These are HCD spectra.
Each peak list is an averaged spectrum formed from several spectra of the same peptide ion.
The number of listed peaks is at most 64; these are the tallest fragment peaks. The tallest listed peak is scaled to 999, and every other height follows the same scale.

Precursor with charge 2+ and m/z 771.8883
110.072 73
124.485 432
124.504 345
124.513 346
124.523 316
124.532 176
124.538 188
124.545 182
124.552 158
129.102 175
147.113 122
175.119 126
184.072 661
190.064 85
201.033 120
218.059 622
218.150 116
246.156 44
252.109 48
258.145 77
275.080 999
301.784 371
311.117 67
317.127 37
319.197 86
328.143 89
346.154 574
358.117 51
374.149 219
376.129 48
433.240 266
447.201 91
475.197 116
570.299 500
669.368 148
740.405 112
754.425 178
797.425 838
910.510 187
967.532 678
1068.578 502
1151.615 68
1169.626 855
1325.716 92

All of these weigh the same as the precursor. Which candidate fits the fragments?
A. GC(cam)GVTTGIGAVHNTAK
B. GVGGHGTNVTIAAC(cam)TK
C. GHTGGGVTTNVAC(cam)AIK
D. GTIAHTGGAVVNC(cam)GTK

The answer is GC(cam)GVTTGIGAVHNTAK, option A.

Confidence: firm, 99%
Explained peaks: [(275.080, "b3"), (1169.626, "y12"), (797.425, "y8"), (967.532, "y10"), (218.059, "b2"), (346.154, "a4"), (1068.578, "y11"), (570.299, "y5"), (433.240, "y4"), (374.149, "b4"), (910.510, "y9"), (129.102, "y1-18"), (669.368, "y6"), (147.113, "y1"), (475.197, "b5"), (218.150, "y2"), (740.405, "y7"), (1325.716, "y14"), (447.201, "a5"), (319.197, "y3"), (190.064, "a2"), (258.145, "internal GVT"), (110.072, "immonium H"), (1151.615, "y12-18"), (252.109, "internal HN"), (317.127, "internal C(cam)GV")]